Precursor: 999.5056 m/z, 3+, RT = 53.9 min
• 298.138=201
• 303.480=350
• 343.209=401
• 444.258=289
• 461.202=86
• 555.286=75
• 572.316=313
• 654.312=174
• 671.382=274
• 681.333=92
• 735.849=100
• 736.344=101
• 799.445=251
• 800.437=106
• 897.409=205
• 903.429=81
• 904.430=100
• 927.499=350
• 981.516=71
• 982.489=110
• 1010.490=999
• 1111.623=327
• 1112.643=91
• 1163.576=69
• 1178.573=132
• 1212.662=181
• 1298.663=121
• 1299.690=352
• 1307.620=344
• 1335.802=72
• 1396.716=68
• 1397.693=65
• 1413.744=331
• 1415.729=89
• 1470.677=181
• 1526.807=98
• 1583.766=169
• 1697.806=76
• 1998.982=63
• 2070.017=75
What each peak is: y3 +PAR at 343.209 | y4 +T at 444.258 | y5 +Q at 572.316 | y6 +V at 671.382 | y7 +Q at 799.445 | y8 +Q at 927.499 | y10 +LA at 1111.623 | y11 +T at 1212.662 | y12 +S at 1299.690 | y13 +N at 1413.744 | y14 +L at 1526.807 | b7 at 681.333 | b9 +SE at 897.409 | b10 +L at 1010.490 | b12 +PA at 1178.573 | b13 +E at 1307.620 | b13^2+ at 654.312 | b14 +Y at 1470.677 | b14^2+ at 735.849 | b15 +L at 1583.766 | b16 +N at 1697.806 | b19 +STL at 1998.982 | b20 +A at 2070.017 | b22^2+ +QQ at 1163.576 | y5-NH3 at 555.286 | y9-NH3 at 981.516 | y13-NH3 at 1396.716 | a10 at 982.489 | internal-PAE at 298.138 | internal-PAEY at 461.202 | b14^2+ M+1 at 736.344
First choice: SGPRPADSELPAEYLNSTLAQQVQTPAR
Confidence in the match: 99%
Alternatives: none close
Modified residues: none
Calculated mass: 2995.4999 Da
Precursor mass error: -1.7 ppm
Cleavages seen: 17 of 27
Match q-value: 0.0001
Neutral mass: 2995.495 Da
Residues the ladder does not order: S1-D7, S8-E9, P11-A12, P26-R28

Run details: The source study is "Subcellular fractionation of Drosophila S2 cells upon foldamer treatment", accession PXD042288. Sample species: Drosophila melanogaster. Sample conditions: material: cultured cells; medium: Schneider's Drosophila medium; time: 48 h. Peptides were generated by digestion with trypsin. Acquired on Q Exactive HF with HCD.